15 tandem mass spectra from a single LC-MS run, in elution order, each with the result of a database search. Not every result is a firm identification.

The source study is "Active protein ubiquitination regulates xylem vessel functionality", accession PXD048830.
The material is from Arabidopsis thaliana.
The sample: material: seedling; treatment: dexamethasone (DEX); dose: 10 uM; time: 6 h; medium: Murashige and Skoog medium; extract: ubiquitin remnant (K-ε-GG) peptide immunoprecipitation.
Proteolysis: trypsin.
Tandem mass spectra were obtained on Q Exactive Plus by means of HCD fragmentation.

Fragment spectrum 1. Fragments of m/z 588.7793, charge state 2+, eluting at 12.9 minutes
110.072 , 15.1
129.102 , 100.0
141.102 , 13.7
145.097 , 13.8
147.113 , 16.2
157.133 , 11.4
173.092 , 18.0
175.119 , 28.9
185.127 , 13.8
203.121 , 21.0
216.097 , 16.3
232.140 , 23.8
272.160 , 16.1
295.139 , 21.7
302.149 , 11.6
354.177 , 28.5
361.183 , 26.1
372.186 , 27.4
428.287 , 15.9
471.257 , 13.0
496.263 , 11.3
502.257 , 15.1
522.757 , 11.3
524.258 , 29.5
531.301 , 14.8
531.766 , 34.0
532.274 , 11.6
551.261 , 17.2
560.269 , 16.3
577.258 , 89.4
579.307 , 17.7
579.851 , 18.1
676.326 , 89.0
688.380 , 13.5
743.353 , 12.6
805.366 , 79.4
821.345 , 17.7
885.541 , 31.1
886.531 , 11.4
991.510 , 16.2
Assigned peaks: 577.258 = y5 | 676.326 = y6 | 805.366 = y7 | 524.258 = y8²⁺ | 175.119 = y1 | 354.177 = b2-H2O | 372.186 = b2 | 361.183 = y3 | 232.140 = y2 | 471.257 = int. K[+114.0429]EV
Possible identities: {"[+42.0106]-SK[+114.0429]EVSEEGR": "99%"}
Modified residues: acetylation on the N-terminus and a diglycine remnant of ubiquitin on K2 | Chemical formula: C46H77N15O21 | Explained intensity: 43% | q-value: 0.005 | Organism: Arabidopsis thaliana | Neutral mass: 1175.544 Da

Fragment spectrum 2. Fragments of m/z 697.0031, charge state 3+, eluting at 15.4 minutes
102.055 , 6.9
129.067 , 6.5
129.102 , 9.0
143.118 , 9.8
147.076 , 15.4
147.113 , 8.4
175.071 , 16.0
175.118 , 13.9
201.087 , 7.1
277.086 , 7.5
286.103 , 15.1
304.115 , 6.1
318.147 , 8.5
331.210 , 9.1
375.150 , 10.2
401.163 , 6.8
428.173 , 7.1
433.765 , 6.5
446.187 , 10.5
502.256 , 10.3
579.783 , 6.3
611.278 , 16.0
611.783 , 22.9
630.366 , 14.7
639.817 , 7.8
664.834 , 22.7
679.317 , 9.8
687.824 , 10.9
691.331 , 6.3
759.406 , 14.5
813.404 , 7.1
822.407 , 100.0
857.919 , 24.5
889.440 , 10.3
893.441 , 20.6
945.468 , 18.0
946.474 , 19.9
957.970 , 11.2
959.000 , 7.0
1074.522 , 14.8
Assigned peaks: 822.407 = y13²⁺ | 857.919 = y14²⁺ | 893.441 = y15²⁺ | 175.071 = b2 | 147.076 = a2 | 286.103 = b3-H2O | 957.970 = y16²⁺ | 446.187 = b5 | 502.256 = y4 | 375.150 = b4 | 129.102 = y1-H2O | 147.113 = y1 | 813.404 = y13-H2O²⁺ | 428.173 = b5-H2O | 201.087 = int. EA | 102.055 = imm. E | 691.331 = precursor-NH3³⁺ | 304.115 = b3
Possible identities: {"SSEAAPVETKSEEK[+114.0429]PEEK": "50%", "SSEAAPVETK[+114.0429]SEEKPEEK": "35%"}
Neutral mass: 2087.987 Da

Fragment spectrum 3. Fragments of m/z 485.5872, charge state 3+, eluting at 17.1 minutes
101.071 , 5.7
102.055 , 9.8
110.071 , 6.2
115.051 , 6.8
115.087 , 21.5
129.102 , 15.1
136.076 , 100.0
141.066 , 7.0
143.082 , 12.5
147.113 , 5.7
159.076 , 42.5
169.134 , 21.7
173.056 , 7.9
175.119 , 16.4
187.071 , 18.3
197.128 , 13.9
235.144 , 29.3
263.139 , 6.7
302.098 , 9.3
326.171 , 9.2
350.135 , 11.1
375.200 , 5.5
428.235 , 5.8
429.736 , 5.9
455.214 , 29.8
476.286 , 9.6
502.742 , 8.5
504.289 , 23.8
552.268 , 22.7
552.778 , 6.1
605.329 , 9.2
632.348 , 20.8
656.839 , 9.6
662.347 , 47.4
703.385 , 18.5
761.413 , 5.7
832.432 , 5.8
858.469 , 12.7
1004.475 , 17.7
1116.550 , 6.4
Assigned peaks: 662.347 = y5 | 455.214 = int. PVEE | 552.268 = int. PVEEP | 115.087 = a2 | 129.102 = y1-H2O | 858.469 = y7 | 143.082 = b2 | 102.055 = imm. E | 476.286 = y3 | 656.839 = y11²⁺ | 605.329 = y4 | 326.171 = int. PVE | 1116.550 = y9 | 429.736 = y7²⁺ | 147.113 = y1 | 761.413 = y6
Possible identities: {"AAPVEEPVGEK[+114.0429]SK": "99%"}
Modified residues: a diglycine remnant of ubiquitin on K11 | Chemical formula: C62H103N17O23 | Explained intensity: 36% | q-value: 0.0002 | Neutral mass: 1453.740 Da

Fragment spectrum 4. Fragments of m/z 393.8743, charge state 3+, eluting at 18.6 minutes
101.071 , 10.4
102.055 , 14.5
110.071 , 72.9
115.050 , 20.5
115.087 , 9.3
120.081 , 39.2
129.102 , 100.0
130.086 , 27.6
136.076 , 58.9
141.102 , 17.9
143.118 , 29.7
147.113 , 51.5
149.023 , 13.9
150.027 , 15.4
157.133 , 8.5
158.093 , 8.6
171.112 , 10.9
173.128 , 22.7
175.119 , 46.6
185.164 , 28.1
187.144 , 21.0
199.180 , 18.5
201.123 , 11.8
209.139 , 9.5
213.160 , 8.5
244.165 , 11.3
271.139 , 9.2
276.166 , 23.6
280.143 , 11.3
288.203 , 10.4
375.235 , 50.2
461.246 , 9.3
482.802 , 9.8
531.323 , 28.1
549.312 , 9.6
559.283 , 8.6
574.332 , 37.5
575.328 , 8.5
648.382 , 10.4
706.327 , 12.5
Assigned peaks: 136.076 = imm. Y | 375.235 = y3 | 175.119 = y1 | 531.323 = y5 | 276.166 = y2 | 102.055 = imm. E | 158.093 = y1-NH3
Possible identities: {"GK[+114.0429]GYEGVVTR": "99%"}
Modified residues: a diglycine remnant of ubiquitin on K2 | Chemical formula: C50H82N16O17 | Explained intensity: 25% | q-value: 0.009 | Neutral mass: 1178.601 Da

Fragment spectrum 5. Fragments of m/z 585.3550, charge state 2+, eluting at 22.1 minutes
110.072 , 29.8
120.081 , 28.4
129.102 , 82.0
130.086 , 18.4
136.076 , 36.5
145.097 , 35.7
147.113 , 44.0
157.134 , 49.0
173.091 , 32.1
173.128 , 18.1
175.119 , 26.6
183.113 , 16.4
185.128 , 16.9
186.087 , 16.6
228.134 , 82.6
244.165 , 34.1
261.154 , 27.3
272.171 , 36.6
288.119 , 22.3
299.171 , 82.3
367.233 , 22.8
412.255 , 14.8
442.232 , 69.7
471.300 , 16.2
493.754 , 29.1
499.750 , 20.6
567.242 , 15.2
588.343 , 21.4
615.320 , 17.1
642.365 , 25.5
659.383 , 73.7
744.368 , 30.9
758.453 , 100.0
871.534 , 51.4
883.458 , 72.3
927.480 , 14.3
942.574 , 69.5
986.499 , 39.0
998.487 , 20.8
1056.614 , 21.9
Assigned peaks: 758.453 = y6 | 228.134 = b2 | 299.171 = b3 | 129.102 = y1-H2O | 659.383 = y5 | 942.574 = y8 | 871.534 = y7 | 157.134 = int. AL-CO | 147.113 = y1 | 1056.614 = y9 | 588.343 = y4 | 130.086 = y1-NH3 | 185.128 = int. AL | 186.087 = int. NA | 412.255 = b4
Possible identities: {"INALVAK[+114.0429]AQK": "99%"}
Modified residues: a diglycine remnant of ubiquitin on K7 | Chemical formula: C51H92N16O15 | Explained intensity: 50% | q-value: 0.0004 | Neutral mass: 1168.695 Da

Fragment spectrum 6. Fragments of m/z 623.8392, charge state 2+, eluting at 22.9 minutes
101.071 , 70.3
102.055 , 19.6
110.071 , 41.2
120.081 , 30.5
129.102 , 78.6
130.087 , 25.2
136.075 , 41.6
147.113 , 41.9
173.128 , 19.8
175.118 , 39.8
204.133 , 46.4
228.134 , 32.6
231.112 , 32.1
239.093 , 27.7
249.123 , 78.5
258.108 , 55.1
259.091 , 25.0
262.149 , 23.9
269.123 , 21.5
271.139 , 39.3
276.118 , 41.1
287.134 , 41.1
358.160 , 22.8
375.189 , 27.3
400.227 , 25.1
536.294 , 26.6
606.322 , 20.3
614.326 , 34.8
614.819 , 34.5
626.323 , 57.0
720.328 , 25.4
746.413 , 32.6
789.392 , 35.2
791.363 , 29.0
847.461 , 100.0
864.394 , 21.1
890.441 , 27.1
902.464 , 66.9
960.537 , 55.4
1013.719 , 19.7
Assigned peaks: 847.461 = y6 | 101.071 = imm. Q | 960.537 = y7 | 287.134 = b3 | 175.118 = y1 | 746.413 = y5 | 536.294 = y8-NH3²⁺ | 262.149 = y2 | 269.123 = b3-H2O | 102.055 = imm. E
Possible identities: {"ASQLTEK[+114.0429]ISR": "99%"}
Modified residues: a diglycine remnant of ubiquitin on K7 | Chemical formula: C51H91N17O19 | Explained intensity: 28% | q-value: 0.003 | Neutral mass: 1245.664 Da

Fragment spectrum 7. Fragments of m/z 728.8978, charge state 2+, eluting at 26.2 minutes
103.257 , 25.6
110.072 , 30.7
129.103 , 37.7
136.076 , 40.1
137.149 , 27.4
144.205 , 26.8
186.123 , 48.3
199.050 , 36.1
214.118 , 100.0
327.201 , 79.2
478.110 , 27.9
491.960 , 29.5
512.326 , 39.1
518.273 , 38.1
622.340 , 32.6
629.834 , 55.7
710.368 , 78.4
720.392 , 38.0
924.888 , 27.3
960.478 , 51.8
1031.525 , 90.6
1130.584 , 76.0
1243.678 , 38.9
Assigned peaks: 214.118 = b2 | 1031.525 = y9 | 327.201 = b3 | 1130.584 = y10 | 960.478 = y8 | 186.123 = a2 | 1243.678 = y11 | 518.273 = y5 | 720.392 = precursor-NH3²⁺ | 622.340 = y11²⁺
Possible identities: {"NVLVAEK[+114.0429]ASANAR": "90%"}
Modified residues: a diglycine remnant of ubiquitin on K7 | Chemical formula: C60H105N21O21 | Explained intensity: 55% | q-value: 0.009 | Neutral mass: 1455.781 Da

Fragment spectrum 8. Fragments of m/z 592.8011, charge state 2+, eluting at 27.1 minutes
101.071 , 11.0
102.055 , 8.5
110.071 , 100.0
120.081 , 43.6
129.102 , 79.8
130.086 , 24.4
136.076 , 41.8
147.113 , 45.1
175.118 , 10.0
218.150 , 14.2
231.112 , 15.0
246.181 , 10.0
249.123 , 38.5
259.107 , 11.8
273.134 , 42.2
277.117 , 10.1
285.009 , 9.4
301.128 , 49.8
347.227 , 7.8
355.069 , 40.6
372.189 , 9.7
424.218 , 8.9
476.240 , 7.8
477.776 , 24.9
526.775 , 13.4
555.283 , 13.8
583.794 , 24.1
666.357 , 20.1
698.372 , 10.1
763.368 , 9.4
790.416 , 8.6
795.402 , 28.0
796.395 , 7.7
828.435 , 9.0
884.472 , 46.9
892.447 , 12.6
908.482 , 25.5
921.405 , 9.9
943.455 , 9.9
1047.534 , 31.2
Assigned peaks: 110.071 = imm. H | 129.102 = y1-H2O | 301.128 = b2 | 884.472 = y8 | 147.113 = y1 | 273.134 = a2 | 136.076 = imm. Y | 1047.534 = y9 | 130.086 = y1-NH3 | 583.794 = precursor-H2O²⁺ | 698.372 = y6 | 246.181 = y2 | 921.405 = b8-H2O | 347.227 = y3
Possible identities: {"HYSVSTYTVK": "99%"}
Modified residues: none | Chemical formula: C54H81N13O17 | Explained intensity: 55% | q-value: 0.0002 | Neutral mass: 1183.588 Da

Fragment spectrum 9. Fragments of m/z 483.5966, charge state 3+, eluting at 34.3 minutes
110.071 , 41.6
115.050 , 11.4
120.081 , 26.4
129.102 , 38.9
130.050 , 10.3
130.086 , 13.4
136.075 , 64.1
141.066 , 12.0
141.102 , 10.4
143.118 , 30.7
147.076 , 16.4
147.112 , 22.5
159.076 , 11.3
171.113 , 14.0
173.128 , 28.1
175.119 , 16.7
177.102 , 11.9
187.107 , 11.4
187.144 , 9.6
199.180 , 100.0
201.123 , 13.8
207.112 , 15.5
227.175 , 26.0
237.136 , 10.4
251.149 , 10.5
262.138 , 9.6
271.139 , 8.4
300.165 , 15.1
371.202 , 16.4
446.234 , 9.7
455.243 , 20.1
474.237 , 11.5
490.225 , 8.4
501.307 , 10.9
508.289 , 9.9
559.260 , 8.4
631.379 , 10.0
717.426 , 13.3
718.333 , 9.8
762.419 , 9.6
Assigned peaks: 199.180 = a2 | 136.075 = imm. Y | 129.102 = y1-H2O | 227.175 = b2 | 147.112 = y1 | 371.202 = int. AGK[+114.0429] | 130.086 = y1-NH3 | 262.138 = y2
Possible identities: {"LIYAGK[+114.0429]QLADDK": "90%"}
Modified residues: a diglycine remnant of ubiquitin on K6 | Chemical formula: C64H105N17O21 | Explained intensity: 39% | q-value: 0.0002 | Neutral mass: 1447.768 Da

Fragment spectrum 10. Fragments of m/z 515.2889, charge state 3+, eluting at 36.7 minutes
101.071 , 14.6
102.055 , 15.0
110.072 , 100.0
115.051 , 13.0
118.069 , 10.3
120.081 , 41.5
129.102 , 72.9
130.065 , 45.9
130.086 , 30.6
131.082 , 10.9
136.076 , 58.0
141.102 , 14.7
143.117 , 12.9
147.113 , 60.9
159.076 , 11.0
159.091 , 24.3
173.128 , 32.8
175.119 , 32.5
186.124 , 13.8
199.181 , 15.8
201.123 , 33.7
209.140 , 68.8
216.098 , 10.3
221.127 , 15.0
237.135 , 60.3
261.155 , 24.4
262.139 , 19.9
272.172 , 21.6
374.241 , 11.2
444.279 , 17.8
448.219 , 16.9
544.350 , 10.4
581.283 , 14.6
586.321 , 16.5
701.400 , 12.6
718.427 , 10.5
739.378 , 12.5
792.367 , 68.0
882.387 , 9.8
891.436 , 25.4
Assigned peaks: 129.102 = y1-H2O | 147.113 = y1 | 201.123 = b2 | 173.128 = a2 | 130.086 = y1-NH3 | 102.055 = imm. E | 101.071 = imm. Q | 544.350 = y6
Possible identities: {"VTNESVQK[+114.0429]AAAALK": "50%", "VTNESVQKAAAALK[+114.0429]": "10%"}
Neutral mass: 1542.845 Da

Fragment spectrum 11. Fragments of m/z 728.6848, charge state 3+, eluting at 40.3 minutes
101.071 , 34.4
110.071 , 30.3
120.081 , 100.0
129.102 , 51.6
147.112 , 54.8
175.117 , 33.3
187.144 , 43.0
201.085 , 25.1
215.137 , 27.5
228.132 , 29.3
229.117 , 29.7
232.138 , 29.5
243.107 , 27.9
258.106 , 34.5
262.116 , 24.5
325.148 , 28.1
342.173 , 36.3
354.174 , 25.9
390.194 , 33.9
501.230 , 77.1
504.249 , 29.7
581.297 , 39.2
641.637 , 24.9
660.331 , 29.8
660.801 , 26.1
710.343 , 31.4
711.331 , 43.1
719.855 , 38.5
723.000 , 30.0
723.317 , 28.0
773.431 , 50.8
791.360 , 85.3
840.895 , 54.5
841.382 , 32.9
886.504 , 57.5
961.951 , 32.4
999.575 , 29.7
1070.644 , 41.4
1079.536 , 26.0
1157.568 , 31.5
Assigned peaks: 120.081 = imm. F | 791.360 = y14²⁺ | 501.230 = y9-NH3²⁺ | 147.112 = y1 | 840.895 = y15²⁺ | 129.102 = y1-H2O | 961.951 = y16²⁺ | 110.071 = imm. H | 723.000 = precursor-NH3³⁺ | 504.249 = b3 | 660.801 = y12²⁺ | 641.637 = y16³⁺ | 262.116 = b2
Possible identities: {"FNK[+114.0429]VFNNGMSNHSTITMK": "90%"}
Modified residues: a diglycine remnant of ubiquitin on K3 | Chemical formula: C93H146N28O29S2 | Explained intensity: 40% | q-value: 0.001 | Neutral mass: 2183.033 Da

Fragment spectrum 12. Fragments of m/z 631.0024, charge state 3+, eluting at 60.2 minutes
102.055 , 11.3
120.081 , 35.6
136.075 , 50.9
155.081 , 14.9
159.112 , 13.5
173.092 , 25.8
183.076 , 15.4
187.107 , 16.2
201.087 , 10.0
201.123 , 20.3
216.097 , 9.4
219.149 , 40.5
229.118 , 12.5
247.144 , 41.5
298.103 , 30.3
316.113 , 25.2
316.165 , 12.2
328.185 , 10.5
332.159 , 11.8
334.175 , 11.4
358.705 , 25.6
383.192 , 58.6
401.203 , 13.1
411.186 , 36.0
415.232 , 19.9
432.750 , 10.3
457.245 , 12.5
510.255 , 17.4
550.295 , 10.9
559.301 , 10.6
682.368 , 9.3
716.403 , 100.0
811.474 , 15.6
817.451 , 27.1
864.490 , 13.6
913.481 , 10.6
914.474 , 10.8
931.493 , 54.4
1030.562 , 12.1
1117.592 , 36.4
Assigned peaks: 716.403 = y5 | 931.493 = y7 | 247.144 = int. VF | 219.149 = int. VF-CO | 1117.592 = y9 | 411.186 = b4-H2O | 120.081 = imm. F | 298.103 = b3-H2O | 817.451 = y6 | 173.092 = a2 | 358.705 = y5²⁺ | 316.113 = b3 | 201.123 = int. DI-CO | 510.255 = b5-H2O | 187.107 = int. VS | 183.076 = b2-H2O | 159.112 = int. VS-CO | 457.245 = y7-H2O²⁺ | 229.118 = int. DI | 316.165 = int. FVS-H2O | 1030.562 = y8 | 334.175 = int. FVS | 102.055 = a1 | 550.295 = y9-H2O²⁺ | 914.474 = y7-NH3 | 559.301 = y9²⁺ | 913.481 = y7-H2O | 328.185 = int. DIV | 201.087 = b2 | 216.097 = int. NT | 682.368 = y11²⁺
Possible identities: {"EADIVFVSVNTPTK[+114.0429]TR": "99%"}
Modified residues: a diglycine remnant of ubiquitin on K14 | Chemical formula: C82H135N23O28 | Explained intensity: 77% | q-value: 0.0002 | Neutral mass: 1889.985 Da

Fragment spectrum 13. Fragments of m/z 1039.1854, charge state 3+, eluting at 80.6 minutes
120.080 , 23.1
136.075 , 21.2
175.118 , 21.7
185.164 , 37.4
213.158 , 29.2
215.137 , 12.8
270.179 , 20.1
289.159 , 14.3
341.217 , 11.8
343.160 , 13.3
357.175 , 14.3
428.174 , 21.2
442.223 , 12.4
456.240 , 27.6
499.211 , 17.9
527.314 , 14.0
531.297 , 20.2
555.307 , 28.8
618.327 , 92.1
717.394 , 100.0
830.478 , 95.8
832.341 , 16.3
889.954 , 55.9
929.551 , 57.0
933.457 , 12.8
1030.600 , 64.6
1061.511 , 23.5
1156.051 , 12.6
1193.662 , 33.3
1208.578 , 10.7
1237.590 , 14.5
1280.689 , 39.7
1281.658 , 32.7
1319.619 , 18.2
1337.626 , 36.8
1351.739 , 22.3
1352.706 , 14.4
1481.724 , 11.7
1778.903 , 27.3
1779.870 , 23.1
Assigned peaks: 717.394 = y5 | 830.478 = y6 | 618.327 = y4 | 1030.600 = y8 | 929.551 = y7 | 889.954 = y15²⁺ | 1280.689 = y10 | 185.164 = a2 | 1337.626 = b13 | 1193.662 = y9 | 213.158 = b2 | 555.307 = b6 | 456.240 = b5 | 1778.903 = y15 | 1061.511 = b11 | 120.080 = imm. F | 1351.739 = y11 | 175.118 = y1 | 428.174 = int. EPSN | 136.075 = imm. Y | 531.297 = y3 | 270.179 = b3 | 1319.619 = b13-H2O | 499.211 = int. PSNEA | 1237.590 = y21²⁺ | 357.175 = int. LGAD | 289.159 = y2 | 527.314 = a6 | 343.160 = int. GADV | 933.457 = b10 | 1156.051 = y20²⁺ | 341.217 = b4 | 1208.578 = b12
Possible identities: {"VLGADVSYGAQFEPSNEASYTVIVSK[+114.0429]NR": "99%"}
Modified residues: a diglycine remnant of ubiquitin on K26 | Chemical formula: C136H211N37O47 | Explained intensity: 90% | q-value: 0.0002 | Neutral mass: 3114.534 Da

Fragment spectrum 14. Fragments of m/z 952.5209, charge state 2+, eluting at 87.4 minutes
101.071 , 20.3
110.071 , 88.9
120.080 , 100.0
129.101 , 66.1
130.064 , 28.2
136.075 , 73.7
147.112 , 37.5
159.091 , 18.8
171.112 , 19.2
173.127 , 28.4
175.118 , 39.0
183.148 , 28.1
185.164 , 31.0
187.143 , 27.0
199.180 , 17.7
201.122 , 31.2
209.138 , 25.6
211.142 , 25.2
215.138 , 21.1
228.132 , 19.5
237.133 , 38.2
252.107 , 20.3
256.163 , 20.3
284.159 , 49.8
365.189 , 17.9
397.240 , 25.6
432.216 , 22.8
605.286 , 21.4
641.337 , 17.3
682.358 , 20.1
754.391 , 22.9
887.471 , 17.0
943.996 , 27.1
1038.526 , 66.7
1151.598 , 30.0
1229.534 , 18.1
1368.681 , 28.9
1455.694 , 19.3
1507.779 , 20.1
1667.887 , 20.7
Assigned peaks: 110.071 = imm. H | 1038.526 = y11 | 129.101 = y1-H2O | 284.159 = b3 | 147.112 = y1 | 1151.598 = y12 | 943.996 = precursor-NH3²⁺ | 397.240 = b4 | 754.391 = y14²⁺ | 432.216 = y5 | 256.163 = a3 | 682.358 = y7 | 1507.779 = y14 | 228.132 = int. IGG | 365.189 = int. HIGG | 887.471 = y17-NH3²⁺
Possible identities: {"[+42.0106]-AGLINK[+114.0429]IGDALHIGGGNK": "90%"}
Modified residues: acetylation on the N-terminus and a diglycine remnant of ubiquitin on K6 | Chemical formula: C82H138N26O26 | Explained intensity: 43% | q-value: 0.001 | Organism: Arabidopsis thaliana | Neutral mass: 1903.027 Da

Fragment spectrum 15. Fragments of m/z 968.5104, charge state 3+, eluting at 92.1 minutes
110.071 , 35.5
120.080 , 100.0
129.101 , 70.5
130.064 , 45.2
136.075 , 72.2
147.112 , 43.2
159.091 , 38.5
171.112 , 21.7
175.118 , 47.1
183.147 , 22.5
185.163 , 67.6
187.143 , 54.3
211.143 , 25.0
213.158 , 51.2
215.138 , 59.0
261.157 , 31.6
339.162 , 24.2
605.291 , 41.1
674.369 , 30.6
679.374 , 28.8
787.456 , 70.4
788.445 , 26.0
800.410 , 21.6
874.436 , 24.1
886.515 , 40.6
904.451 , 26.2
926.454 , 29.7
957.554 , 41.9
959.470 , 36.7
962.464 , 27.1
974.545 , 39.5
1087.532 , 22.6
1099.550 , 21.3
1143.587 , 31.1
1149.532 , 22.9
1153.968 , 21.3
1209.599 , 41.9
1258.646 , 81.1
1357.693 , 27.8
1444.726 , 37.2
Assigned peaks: 1258.646 = y12 | 129.101 = y1-H2O | 787.456 = y7 | 185.163 = a2 | 213.158 = b2 | 147.112 = y1 | 957.554 = y9 | 886.515 = y8 | 674.369 = y6 | 800.410 = b6
Possible identities: {"IVTDEK[+114.0429]ATTLTTASVDDAAVIDDLIAK": "90%"}
Modified residues: a diglycine remnant of ubiquitin on K6 | Chemical formula: C124H211N31O48 | Explained intensity: 32% | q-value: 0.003 | Neutral mass: 2902.509 Da